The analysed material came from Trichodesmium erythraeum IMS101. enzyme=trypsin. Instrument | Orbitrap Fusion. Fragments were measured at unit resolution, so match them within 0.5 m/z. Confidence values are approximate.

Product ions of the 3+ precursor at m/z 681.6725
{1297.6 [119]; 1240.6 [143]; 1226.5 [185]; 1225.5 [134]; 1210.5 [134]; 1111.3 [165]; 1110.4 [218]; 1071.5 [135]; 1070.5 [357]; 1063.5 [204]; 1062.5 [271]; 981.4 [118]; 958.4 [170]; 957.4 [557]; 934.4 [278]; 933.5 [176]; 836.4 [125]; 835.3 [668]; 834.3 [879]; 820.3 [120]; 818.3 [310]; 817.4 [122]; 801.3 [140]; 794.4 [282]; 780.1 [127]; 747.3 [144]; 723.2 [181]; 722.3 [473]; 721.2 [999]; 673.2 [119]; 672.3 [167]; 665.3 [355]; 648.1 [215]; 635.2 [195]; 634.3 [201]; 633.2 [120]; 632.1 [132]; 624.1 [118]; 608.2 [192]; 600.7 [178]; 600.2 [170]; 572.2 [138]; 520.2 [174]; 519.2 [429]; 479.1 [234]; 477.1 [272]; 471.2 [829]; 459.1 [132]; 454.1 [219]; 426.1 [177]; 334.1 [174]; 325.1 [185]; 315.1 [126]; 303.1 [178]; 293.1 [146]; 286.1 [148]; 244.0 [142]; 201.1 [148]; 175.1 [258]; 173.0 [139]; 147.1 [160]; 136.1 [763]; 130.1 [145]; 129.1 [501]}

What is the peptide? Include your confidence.
FKEVNEAYEVLSDSEKR
Certainty: near certain, 98%

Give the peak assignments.
Imm-Y 136.1
y1 175.1
y2-NH3 286.1
y2 303.1
y4 519.2
y4 13C 520.2
b5-H2O 600.2
y5 634.3
y6 721.2
y6 13C 722.3
b6 747.3
b7-NH3 801.3
b7 818.3
y14^2+ 820.3
y7 834.3
y8 933.5
b8 981.4
y9 1062.5
y9 13C 1063.5
b9 1110.4
b9 13C 1111.3
y10 1225.5

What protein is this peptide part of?
Heat shock protein DnaJ-like (Tery_4397, Q10WI9), residues 50 to 66.

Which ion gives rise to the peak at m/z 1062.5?
Peak at m/z 1062.5, assigned y9: the last 9 residues (EVLSDSEKR), charge 1+.

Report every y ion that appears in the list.
y1, y2, y4, y5, y6, y7, y8, y9, y10 and y14.